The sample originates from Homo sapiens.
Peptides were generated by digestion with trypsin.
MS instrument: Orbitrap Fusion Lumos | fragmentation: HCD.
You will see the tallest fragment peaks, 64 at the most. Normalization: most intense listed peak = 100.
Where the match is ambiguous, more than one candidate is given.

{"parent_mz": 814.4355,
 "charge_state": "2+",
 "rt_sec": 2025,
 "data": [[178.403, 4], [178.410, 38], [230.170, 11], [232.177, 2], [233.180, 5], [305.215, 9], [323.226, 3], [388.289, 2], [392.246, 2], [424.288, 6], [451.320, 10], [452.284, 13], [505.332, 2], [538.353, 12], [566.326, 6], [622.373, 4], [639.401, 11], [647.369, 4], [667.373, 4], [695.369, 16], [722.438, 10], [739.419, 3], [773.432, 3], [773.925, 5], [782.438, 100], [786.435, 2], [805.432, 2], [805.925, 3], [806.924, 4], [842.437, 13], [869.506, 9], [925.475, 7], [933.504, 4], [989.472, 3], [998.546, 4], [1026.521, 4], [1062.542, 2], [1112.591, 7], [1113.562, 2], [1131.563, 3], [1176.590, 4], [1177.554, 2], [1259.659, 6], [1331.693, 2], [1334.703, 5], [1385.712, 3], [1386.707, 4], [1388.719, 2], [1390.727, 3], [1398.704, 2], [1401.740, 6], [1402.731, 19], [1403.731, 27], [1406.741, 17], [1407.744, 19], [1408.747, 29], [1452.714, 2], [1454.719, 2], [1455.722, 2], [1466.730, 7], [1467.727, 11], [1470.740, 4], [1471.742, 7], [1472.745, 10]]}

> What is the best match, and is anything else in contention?
(tmtpro)-FNEFM(ox)TSK(tmtpro) (prob. 0.99)

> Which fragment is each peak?
782.44 (prec-64^2+) | 695.37 (b3) | 452.28 (b1) | 842.44 (b4) | 538.35 (y2) | 639.40 (y3) | 722.44 (y4-64) | 451.32 (y1) | 305.22 (whole tag) | 869.51 (y5-64) | 1112.59 (y7-64) | 925.48 (b5-64) | 566.33 (b2) | 424.29 (a1) | 998.55 (y6-64) | 667.37 (a3) | 1026.52 (b6-64) | 933.50 (y5) | 1176.59 (y7) | 622.37 (y3-17) | 989.47 (b5) | 805.93 (prec-17^2+) | 786.44 (y4) | 1113.56 (b7-64) | 805.43 (prec-18^2+) | 1062.54 (y6) | 1177.55 (b7)

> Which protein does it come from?
Formin-binding protein 1 (FNBP1, Q96RU3), residues 371 to 378.

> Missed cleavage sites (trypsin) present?
No missed cleavages.